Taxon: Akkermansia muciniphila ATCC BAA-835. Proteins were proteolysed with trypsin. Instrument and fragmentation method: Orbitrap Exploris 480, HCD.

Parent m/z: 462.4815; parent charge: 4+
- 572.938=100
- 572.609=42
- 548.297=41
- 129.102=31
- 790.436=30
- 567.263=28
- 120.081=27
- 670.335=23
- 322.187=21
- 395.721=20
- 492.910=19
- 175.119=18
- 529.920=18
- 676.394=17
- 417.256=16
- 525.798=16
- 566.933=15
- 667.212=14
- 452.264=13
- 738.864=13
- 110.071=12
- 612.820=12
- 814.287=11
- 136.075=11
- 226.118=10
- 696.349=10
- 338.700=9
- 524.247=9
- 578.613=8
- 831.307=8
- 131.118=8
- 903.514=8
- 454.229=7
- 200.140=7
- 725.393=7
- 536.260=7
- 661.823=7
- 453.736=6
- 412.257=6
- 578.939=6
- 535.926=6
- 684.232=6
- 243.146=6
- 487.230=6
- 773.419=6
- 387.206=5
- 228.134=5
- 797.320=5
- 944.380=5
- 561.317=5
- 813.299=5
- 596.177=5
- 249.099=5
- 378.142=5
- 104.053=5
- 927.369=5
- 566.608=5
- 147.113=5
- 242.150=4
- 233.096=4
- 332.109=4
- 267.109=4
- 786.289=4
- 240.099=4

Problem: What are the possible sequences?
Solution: IQEHDCAFINKMNKR
Match probability: 0.99
Alternative assignments: none in contention

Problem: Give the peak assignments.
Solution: 104.053: M immonium, 110.071: H immonium, 120.081: F immonium, 175.119: y1, 200.140: int. IN-CO, 228.134: int. IN, 242.150: b2, 243.146: int. NK, 249.099: int. EH-H2O, 267.109: int. EH, 338.700: y5 2+, 387.206: y6-NH3 2+, 395.721: y6 2+, 417.256: y3, 452.264: y7 2+, 492.910: y12 3+, 525.798: y8 2+, 535.926: y13 3+, 536.260: y13 3+ iso1, 548.297: y4, 561.317: y9 2+, 578.613: y14 3+, 612.820: y10 2+, 661.823: y11-NH3 2+, 670.335: y11 2+, 676.394: y5, 738.864: y12 2+, 790.436: y6, 797.320: b7, 903.514: y7, 927.369: b8-NH3